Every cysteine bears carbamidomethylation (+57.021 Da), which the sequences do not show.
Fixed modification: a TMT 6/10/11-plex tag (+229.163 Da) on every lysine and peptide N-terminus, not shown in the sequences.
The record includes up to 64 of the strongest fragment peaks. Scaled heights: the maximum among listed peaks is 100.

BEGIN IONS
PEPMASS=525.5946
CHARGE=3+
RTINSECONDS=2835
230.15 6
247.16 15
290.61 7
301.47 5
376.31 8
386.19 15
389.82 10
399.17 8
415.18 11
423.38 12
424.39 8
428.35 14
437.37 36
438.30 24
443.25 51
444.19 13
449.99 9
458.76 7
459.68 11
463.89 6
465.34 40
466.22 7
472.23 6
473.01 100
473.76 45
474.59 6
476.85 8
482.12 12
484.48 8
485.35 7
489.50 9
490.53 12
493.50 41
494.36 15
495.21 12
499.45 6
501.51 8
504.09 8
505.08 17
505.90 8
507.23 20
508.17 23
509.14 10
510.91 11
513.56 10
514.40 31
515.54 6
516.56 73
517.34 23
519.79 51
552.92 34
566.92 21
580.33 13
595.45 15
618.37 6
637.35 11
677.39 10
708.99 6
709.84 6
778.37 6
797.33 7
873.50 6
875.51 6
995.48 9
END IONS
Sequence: GQVYTCGHGPGGR (very high, 99%)
Modified residues: only the fixed ones; Chemical formula: C63[13C]4H104N21[15N]O20S; Theoretical neutral mass: 1573.7622 Da; Mass error: -0.2 ppm; Share of listed intensity explained: 28%; Bond coverage: 8 of 12; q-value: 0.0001; From protein: Inhibitor of Bruton tyrosine kinase (IBTK, Q9P2D0); Position in protein: 196-208; Measured neutral mass: 1573.762 Da
Explained peaks: y(6) 2+ (290.61) | y(4) (386.19) | y(8) 2+ (399.17) | b(2) (415.18) | y(5) (443.25) | y(5) isotope (444.19) | y(9) 2+ (449.99) | b(7)-H2O 2+ (489.50) | b(3) (514.40) | b(3) isotope (515.54) | p-H2O 3+ (519.79) | b(8) 2+ (566.92) | y(6) (580.33) | b(9) 2+ (595.45) | y(7) (637.35) | b(4) (677.39) | b(5) (778.37) | y(8) (797.33) | b(7) (995.48)

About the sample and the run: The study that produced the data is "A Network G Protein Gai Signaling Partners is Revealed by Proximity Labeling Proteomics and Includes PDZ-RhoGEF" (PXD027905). The biological material was derived from Homo sapiens. The enzyme used for digestion was trypsin. Instrument used: Orbitrap Fusion. Fragmentation used: CID. Fragment m/z values are accurate only to about 0.5.